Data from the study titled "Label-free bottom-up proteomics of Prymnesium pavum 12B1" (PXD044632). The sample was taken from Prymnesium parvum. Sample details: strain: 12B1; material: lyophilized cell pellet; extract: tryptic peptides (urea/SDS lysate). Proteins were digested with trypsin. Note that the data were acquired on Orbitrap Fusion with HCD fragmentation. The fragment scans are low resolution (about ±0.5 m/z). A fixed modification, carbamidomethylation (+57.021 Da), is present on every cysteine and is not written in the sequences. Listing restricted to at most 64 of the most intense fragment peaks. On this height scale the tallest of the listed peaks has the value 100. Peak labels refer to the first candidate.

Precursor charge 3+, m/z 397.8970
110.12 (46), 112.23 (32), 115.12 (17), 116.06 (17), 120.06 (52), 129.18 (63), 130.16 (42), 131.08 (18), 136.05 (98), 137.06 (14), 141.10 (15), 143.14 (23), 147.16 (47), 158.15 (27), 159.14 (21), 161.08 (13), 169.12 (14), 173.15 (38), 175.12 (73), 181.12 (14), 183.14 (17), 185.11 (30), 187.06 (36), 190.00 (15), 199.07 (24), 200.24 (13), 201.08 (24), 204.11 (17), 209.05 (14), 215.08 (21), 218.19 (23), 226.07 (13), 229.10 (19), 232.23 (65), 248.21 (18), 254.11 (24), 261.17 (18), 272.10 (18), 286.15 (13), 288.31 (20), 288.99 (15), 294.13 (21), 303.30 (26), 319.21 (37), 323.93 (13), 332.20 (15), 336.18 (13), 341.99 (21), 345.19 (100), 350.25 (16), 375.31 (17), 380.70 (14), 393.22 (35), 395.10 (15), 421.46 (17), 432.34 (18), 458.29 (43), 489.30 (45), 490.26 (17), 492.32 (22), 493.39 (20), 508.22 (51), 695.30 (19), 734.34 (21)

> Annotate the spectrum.
y3 (345.19), y1 (175.12), y2 (232.23), b5 (508.22), immonium H (110.12), y4 (458.29), y3++ (173.15), a2 (185.11), b6++ (303.30), b7 (734.34), y2-NH3 (215.08), y5++ or b6-H2O++ (294.13), b3 (350.25), b3-H2O (332.20)

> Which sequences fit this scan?
1. LVHASPELIGR 0.99

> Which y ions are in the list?
y1, y2, y3 and y4.

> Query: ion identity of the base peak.
Ion: y3. m/z: 345.19. Corresponds to the last 3 residues (IGR), charge 1+.

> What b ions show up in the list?
b3, b5, b6 and b7.